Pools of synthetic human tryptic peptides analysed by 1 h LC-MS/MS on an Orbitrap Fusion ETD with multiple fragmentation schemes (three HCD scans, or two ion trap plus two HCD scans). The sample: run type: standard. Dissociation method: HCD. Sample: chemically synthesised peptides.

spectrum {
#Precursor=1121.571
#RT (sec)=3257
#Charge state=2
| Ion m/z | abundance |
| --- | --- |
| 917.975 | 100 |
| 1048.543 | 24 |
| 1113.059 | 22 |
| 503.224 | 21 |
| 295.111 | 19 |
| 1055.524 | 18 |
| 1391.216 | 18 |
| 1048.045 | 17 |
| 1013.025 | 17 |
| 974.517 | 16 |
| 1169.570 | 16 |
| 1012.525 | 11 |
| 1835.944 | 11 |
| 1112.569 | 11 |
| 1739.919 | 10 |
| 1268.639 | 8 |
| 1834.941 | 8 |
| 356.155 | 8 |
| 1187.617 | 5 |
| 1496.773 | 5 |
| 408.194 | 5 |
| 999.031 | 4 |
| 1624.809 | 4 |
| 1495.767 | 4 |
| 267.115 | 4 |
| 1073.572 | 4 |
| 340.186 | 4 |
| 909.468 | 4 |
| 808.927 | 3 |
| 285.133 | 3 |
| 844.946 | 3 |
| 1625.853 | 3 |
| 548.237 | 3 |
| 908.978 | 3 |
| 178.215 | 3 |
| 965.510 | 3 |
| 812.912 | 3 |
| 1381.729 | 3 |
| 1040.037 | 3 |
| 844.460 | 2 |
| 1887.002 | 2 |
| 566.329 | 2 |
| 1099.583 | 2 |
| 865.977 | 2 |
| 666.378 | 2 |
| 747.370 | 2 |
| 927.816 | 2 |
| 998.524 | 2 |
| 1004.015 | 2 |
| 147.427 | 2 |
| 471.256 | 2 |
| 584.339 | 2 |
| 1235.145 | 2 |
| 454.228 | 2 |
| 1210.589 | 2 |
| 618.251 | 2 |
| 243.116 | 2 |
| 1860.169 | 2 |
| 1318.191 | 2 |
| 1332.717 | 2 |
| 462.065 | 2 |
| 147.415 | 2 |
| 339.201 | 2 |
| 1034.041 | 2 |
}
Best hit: YMIPIENLVNPRALDFHAE (secure, 99%)
Chemical formula: C102H156N26O29S
Theoretical neutral mass: 2241.1252 Da
Residues whose order the peaks leave open: P4-I5, P11-L14
Peak annotations: 356.155 (y3), 503.224 (y4), 618.251 (y5), 1055.524 (y9), 1169.570 (y10), 1268.639 (y11), 1381.729 (y12), 1495.767 (y13), 1624.809 (y14), 812.912 (y14²⁺), 1834.941 (y16), 917.975 (y16²⁺), 1040.037 (y18²⁺), 295.111 (b2), 408.194 (b3), 747.370 (b6), 1073.572 (b9), 1187.617 (b10), 1739.919 (b15), 1887.002 (b16), 1012.525 (b17²⁺), 1048.045 (b18²⁺), 908.978 (y16-H2O²⁺), 909.468 (y16-NH3²⁺), 965.510 (y17-H2O²⁺), 1004.015 (b17-NH3²⁺), 267.115 (a2), 1112.569 (prec-H2O²⁺), 1113.059 (prec-NH3²⁺), 285.133 (int. FH), 340.186 (int. PIE), 454.228 (int. PIEN), 666.378 (int. PIENLV), 1013.025 (b17²⁺ M+1), 1048.543 (b18²⁺ M+1), 1496.773 (y13 M+1), 1835.944 (y16 M+1)